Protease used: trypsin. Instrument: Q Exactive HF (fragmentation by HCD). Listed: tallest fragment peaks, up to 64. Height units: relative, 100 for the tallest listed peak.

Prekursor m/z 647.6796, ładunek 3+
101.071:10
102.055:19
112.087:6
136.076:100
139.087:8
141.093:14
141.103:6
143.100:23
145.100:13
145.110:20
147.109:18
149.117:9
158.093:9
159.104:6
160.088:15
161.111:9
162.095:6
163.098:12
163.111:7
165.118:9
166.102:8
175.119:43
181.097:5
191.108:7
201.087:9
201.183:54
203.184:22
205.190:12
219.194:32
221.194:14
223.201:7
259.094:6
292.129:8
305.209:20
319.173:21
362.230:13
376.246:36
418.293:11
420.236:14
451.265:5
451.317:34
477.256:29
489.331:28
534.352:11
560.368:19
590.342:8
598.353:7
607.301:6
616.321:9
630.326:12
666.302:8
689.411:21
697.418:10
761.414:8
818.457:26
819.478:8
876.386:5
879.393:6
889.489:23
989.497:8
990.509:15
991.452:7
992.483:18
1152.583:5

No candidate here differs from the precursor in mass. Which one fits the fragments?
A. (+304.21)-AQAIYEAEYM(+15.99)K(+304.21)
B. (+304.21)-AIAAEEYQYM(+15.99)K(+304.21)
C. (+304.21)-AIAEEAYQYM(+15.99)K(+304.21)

C.

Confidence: very high
Peak assignments:
y1 451.317
y2 598.353
y3 761.414
b1 376.246
b2 489.331
b3 560.368
b4 689.411
b5 818.457
b6 889.489
y2-64 534.352
y3-64 697.418
Imm-Q 101.071
Imm-E 102.055
Imm-Y 136.076
whole tag 305.209